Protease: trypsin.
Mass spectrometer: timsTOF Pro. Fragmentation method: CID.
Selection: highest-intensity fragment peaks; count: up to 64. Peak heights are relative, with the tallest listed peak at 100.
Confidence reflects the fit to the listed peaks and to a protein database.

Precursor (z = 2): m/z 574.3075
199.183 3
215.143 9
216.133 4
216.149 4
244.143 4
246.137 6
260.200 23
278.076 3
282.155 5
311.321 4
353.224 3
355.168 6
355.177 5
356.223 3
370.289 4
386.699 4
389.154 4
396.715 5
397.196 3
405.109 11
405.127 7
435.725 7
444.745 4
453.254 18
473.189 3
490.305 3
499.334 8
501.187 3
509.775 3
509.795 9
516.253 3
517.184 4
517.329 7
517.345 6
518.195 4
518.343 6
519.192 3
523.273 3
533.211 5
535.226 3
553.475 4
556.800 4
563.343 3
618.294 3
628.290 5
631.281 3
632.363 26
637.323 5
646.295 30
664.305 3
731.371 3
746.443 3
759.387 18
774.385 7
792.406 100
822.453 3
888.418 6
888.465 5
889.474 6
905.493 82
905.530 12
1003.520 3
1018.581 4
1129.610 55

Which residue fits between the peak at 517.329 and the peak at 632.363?
They sit 115.034 apart, and that matches aspartate (D) (residue mass 115.027).

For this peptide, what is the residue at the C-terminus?
The residue is lysine (K).

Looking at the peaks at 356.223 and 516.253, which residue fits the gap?
The gap comes to 160.030. The residue that fits is cysteine (C) with carbamidomethylation, residue mass 160.031.

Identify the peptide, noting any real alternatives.
EILC(cam)DEKLK (confident)

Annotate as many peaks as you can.
260.200: y2 | 517.329: y4 | 632.363: y5 | 792.406: y6 | 905.493: y7 | 453.254: y7 2+ | 1018.581: y8 | 509.775: y8 2+ | 356.223: b3 | 516.253: b4 | 631.281: b5 | 888.418: b7 | 499.334: y4-H2O | 774.385: y6-H2O | 888.465: y7-NH3 | 215.143: a2 | 389.154: int(LC(cam)D) | 405.109: int(C(cam)DE) | 518.195: int(LC(cam)DE) | 533.211: int(C(cam)DEK)

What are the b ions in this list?
b3, b4, b5 and b7.